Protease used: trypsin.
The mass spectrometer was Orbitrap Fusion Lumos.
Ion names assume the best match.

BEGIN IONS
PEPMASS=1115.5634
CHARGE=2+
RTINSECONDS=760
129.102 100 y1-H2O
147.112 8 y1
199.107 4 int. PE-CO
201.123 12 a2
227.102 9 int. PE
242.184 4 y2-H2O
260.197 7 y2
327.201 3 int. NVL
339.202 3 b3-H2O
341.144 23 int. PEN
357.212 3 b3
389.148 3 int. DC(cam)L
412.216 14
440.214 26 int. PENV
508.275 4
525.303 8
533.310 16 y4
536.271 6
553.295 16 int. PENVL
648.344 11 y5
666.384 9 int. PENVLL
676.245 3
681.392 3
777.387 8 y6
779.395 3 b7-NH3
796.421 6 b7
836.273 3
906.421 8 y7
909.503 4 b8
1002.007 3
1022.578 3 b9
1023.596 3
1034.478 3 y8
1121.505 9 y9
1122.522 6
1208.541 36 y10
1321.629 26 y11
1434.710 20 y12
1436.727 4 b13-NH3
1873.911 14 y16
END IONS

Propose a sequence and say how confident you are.
DLKPENVLLSSQEEDC(cam)LIK (confidence 99%)

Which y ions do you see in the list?
y1, y2, y4, y5, y6, y7, y8, y9, y10, y11, y12 and y16.